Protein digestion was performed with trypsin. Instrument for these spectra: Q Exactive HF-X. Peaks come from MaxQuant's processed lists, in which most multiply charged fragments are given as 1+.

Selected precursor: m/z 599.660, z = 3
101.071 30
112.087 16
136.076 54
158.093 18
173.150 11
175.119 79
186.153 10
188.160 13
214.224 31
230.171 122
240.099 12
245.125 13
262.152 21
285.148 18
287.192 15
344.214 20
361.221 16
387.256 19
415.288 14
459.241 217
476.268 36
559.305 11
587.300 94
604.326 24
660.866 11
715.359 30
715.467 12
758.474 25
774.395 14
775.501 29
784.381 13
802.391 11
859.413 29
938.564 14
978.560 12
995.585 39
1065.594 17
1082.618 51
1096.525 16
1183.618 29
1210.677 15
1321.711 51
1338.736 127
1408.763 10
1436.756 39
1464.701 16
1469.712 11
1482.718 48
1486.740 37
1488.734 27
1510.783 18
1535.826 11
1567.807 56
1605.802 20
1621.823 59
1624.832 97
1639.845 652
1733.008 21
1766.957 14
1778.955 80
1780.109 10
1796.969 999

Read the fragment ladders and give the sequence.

The precursor at m/z 599.660, charge 3+, has a neutral mass of 1795.958 Da.

Stepping through the y ions from the C-terminus, beginning from water plus a proton (19.018):
y1 175.119: +156.101 = R
y2 262.152: +87.033 = S
y3 361.221: +99.069 = V
y5 775.501: +414.280 = perhaps G + K(+229.16) (order unknown)
y6 938.564: +163.063 = Y
y7 995.585: +57.021 = G
y8 1082.618: +87.033 = S
y9 1210.677: +128.059 = Q
y10 1338.736: +128.059 = Q
y12 1510.783: +172.047 = perhaps D + G (order unknown)
From the last y ion to the intact peptide (MH+): 286.18 = G with the terminal +229.16

The b series is read from the N-terminus and starts from a proton (1.007):
b1 287.192: +286.185 = G with the terminal +229.16
b2 344.214: +57.022 = G
b3 459.241: +115.027 = D
b4 587.300: +128.059 = Q
b5 715.359: +128.059 = Q
b6 802.391: +87.032 = S
b7 859.413: +57.022 = G
b ion 1436.756: +577.343 = an unassigned stretch
b ion 1535.826: +99.070 = V
What remains between the final b ion and the whole peptide (MH+, less water)? 243.13 = perhaps R + S (order unknown)

These singly charged ions give only part of the sequence: [TMT6plex]-GGDQQSGY<414.280>VSR.

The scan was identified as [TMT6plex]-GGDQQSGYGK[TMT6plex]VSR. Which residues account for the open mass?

GK[TMT6plex] weighs 414.279, for the gap of 414.280.
Total: 1795.958 Da calculated, 1795.958 Da from the precursor.

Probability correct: 99%
Marked peaks: y1 +R 175.119, y2 +S 262.152, y3 +V 361.221, y5 +GK[TMT6plex] 775.501, y6 +Y 938.564, y7 +G 995.585, y8 +S 1082.618, y9 +Q 1210.677, y10 +Q 1338.736, y12 +GD 1510.783, b1 +[TMT6plex]-G 287.192, b2 +G 344.214, b3 +D 459.241, b4 +Q 587.300, b5 +Q 715.359, b6 +S 802.391, b7 +G 859.413, b10 +YGK[TMT6plex] 1436.756, b11 +V 1535.826, y1-NH3 158.093, y2-NH3 245.125, y5-NH3 758.474, y7-NH3 978.560, y8-NH3 1065.594, y10-NH3 1321.711, y10-H2O 2+ 660.866, b6-H2O 784.381, a4 559.305, a6 774.395, a10 1408.763, prec 1796.969, immonium Q 101.071, immonium R-NH3 112.087, immonium Y 136.076, tag ion 230.171